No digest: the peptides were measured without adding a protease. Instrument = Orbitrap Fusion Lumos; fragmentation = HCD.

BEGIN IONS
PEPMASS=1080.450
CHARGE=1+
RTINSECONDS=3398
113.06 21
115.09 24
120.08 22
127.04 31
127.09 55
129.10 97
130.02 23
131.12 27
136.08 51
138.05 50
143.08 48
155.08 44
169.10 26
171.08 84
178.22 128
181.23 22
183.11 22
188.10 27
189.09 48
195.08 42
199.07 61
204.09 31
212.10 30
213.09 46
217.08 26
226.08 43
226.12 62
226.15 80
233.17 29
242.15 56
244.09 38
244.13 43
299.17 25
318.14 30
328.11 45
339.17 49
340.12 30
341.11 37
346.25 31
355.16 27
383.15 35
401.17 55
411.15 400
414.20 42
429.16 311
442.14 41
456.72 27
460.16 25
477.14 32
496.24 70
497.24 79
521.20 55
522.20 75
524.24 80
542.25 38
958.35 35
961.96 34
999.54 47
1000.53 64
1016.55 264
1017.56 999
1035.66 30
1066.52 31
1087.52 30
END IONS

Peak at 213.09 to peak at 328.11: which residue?
Peak-to-peak difference 115.02; matches aspartate (D), residue mass 115.03.

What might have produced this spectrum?
  [Gln->pyro-Glu]-QTDTLQNDY, probability 99%

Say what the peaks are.
imm(Y) = 136.08, b2 = 213.09, b3 = 328.11, a4 = 401.17, y3 = 411.15, b4 = 429.16, y4-H2O = 521.20, b5-H2O = 524.24

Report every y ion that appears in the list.
y3.